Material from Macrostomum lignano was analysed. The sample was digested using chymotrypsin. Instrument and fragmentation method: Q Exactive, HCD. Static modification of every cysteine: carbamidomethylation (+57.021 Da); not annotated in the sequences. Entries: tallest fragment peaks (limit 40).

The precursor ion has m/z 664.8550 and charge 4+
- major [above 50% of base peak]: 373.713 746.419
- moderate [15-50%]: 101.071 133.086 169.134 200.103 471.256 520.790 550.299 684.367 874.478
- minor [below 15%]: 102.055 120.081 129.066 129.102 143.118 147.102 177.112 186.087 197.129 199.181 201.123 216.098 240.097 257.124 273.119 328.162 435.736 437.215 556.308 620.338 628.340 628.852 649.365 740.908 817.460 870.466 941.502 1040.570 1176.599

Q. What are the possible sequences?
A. KRVEDIEAVAQQISSQGAPVLRDF
Chance of being right: 99%
Runners-up: n/a

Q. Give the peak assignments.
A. immonium Q at 101.071; immonium E at 102.055; immonium F at 120.081; internal GA at 129.066; internal PV-CO at 169.134; internal QG at 186.087; internal PV at 197.129; internal AQ at 200.103; internal IS at 201.123; internal SQ at 216.098; internal QQ at 257.124; internal SQG at 273.119; internal AQQ at 328.162; y6(2+) at 373.713; b7(2+) at 435.736; y3 at 437.215; b8(2+) at 471.256; b9(2+) at 520.790; y4 at 550.299; b10(2+) at 556.308; b11(2+) at 620.338; b5 at 628.340; y5 at 649.365; b12(2+) at 684.367; b13(2+) at 740.908; y6 at 746.419; y7 at 817.460; b7 at 870.466; y8 at 874.478; b8 at 941.502; b9 at 1040.570; y11 at 1176.599

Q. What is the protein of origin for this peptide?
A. VWFD domain-containing protein (BOX15_Mlig008746g5, A0A267G4B8), residues 448 to 471 (not unique: other genes encoding it, 1).

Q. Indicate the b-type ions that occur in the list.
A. b5, b7, b8, b9, b10, b11, b12 and b13.

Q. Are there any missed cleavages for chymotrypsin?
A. 1, on the C-terminal side of L21.

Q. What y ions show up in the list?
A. y3, y4, y5, y6, y7, y8 and y11.